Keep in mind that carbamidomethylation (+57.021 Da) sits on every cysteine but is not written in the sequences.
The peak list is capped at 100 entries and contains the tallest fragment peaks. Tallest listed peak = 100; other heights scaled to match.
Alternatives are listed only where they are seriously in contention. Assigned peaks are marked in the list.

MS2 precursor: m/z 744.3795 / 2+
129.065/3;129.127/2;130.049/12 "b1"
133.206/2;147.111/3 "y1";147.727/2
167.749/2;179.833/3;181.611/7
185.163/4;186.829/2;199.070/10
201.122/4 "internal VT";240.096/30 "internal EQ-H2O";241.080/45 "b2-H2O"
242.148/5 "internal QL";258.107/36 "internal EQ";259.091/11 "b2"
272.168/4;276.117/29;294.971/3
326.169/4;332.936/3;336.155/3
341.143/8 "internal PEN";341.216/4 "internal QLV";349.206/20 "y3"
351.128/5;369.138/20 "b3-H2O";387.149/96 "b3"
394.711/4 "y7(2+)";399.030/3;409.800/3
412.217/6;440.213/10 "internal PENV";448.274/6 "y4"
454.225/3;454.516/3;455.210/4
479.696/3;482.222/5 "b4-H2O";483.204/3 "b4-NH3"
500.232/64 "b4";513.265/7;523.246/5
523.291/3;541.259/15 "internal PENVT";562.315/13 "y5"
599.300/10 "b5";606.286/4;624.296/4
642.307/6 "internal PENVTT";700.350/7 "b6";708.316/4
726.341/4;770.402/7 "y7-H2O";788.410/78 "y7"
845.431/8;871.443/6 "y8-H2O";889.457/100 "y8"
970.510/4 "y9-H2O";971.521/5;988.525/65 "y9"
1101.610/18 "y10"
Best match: (ac)-SEQLVTPENVTTK
ID confidence: very high
Mods: acetylation on the N-terminus | Formula: C63H106N16O25 | Explained intensity: 82% | Cleavages seen: 10 of 12 | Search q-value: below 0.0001 | Observed mass: 1486.744 Da | Order taken from the database: P7-E8

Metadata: Digestion was done with trypsin. Spectra from Orbitrap Fusion Lumos, fragmentation method HCD.